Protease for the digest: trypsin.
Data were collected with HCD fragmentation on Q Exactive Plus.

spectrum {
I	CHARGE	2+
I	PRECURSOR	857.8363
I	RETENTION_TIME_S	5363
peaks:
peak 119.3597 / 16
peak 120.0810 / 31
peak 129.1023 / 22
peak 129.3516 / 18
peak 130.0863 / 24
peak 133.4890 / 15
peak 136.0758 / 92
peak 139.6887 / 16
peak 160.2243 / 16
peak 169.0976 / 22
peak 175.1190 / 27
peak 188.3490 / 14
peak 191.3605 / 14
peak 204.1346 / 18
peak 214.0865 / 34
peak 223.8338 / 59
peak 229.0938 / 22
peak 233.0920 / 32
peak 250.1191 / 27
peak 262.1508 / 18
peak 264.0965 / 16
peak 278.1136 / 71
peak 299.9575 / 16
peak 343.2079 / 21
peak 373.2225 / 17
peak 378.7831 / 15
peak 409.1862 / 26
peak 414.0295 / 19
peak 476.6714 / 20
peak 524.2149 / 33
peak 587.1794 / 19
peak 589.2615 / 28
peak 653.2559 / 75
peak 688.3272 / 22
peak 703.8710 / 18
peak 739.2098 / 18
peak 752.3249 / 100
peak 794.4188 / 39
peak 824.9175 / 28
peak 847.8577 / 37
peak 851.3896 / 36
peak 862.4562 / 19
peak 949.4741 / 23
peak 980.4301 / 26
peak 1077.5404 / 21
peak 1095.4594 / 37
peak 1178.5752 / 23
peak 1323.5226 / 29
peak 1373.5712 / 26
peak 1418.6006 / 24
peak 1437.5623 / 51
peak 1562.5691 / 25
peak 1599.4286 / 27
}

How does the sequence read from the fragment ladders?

The precursor ion at m/z 857.8363 carries charge 2+, so its neutral mass is 1713.658 Da.

The y-ion series, read from the C-terminus, with a start of 19.018 (water plus a proton):
y1 175.1190: +156.1012 = R
y2 262.1508: +87.0318 = S
y3 409.1862: +147.0354 = M(+15.99)
y4 524.2149: +115.0287 = D
y5 653.2559: +129.0410 = E
y6 752.3249: +99.0690 = V
y7 851.3896: +99.0647 = V
y8 980.4301: +129.0405 = E
y9 1095.4594: +115.0293 = D
y10 1323.5226: +228.0632 = C(+125.05)
y11 1437.5623: +114.0397 = N
What remains between the final y ion and the whole peptide (MH+)? 277.10 = a mass that would fit N + Y

Combined: <gap 277.10>NC[Nethylmaleimide]DEVVEDM[Oxidation]SR. These steps give only the mass of each gap.

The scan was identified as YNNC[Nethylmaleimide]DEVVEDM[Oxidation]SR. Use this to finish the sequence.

Gap 277.10 -> YN (277.106)
Total: 1713.661 Da calculated, 1713.658 Da from the precursor.

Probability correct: 99%
Marked peaks: 136.08 Imm-Y, 175.12 y1, 229.09 NN internal, 250.12 a2, 262.15 y2, 278.11 b2, 409.19 y3, 524.21 y4, 587.18 NC[Nethylmaleimide]DE internal, 589.26 y5-CH4SO, 653.26 y5, 688.33 y6-CH4SO, 752.32 y6, 851.39 y7, 980.43 y8, 1095.46 y9, 1323.52 y10, 1373.57 y11-CH4SO, 1437.56 y11